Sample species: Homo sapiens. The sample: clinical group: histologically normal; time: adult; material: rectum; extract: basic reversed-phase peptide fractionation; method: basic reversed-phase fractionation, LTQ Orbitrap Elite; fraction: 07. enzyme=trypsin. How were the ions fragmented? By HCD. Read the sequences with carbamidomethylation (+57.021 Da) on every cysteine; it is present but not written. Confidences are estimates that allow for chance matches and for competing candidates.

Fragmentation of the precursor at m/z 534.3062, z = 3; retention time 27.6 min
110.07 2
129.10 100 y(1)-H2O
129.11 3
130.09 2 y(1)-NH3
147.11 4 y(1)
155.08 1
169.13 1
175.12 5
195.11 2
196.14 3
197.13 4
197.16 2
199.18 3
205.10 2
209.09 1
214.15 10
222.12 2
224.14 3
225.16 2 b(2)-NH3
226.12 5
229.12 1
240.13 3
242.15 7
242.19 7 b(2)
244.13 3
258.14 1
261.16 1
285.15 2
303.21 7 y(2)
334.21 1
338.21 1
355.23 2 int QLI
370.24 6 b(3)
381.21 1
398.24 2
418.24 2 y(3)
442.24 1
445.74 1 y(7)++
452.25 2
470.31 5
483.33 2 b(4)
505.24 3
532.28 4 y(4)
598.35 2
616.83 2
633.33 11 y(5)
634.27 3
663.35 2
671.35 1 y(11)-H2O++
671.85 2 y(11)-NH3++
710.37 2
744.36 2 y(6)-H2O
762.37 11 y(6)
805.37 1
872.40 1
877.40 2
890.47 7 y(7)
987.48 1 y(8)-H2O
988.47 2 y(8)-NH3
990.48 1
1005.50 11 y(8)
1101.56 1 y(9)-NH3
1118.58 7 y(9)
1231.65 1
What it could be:
1. LKQLIDKETNDRK [almost certain]
Modified residues: none | Molecular formula: C68H121N21O23 | Calculated mass: 1599.8944 Da | Cleavages seen: 11 of 12 | Protein: Desmoplakin (DSP, P15924) | Species: Homo sapiens | Residues whose order the peaks leave open: L1-K2